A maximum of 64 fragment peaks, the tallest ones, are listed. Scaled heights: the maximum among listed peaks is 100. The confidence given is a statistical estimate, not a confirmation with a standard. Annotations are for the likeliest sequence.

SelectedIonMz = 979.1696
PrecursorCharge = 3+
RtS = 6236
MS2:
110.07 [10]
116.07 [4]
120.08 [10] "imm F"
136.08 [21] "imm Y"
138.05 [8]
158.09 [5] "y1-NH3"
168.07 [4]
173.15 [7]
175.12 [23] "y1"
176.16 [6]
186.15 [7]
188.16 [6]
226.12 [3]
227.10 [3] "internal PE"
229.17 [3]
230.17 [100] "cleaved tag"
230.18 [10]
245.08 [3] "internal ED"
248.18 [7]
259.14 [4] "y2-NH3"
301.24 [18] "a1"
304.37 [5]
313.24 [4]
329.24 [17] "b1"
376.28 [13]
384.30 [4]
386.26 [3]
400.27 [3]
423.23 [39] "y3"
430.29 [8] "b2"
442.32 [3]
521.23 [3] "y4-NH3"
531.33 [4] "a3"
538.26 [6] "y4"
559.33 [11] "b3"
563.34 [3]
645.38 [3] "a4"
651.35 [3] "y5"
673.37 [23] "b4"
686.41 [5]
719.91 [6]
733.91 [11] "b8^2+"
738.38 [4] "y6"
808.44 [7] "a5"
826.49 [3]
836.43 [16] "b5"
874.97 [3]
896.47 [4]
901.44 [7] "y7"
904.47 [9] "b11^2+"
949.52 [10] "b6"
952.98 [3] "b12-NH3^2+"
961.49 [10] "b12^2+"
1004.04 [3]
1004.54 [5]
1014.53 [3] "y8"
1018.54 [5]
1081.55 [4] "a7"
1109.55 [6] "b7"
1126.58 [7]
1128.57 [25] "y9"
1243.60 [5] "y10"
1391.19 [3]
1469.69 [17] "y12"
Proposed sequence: [TMT6plex]-VTENYLC[Carbamidomethyl]K[TMT6plex]PEDNIYSIDFTR, very strong
PTMs: a TMT 6/10/11-plex tag on the N-terminus, carbamidomethylation on C7 and a TMT 6/10/11-plex tag on K8 | Calculated monoisotopic mass: 2934.4839 Da | Mass error: +1.0 ppm | Source protein: Protein unc-119 homolog B (UNC119B, A6NIH7) | Residues: 79-98 | Neutral mass: 2934.487 Da | Stretches of unproven order: P9-E10, F18-T19

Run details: Sample: Homo sapiens. Sample details: run type: fraction series; material: cells; fraction: 4. Digestion was done with trypsin. Recorded with HCD fragmentation (instrument: Q Exactive HF).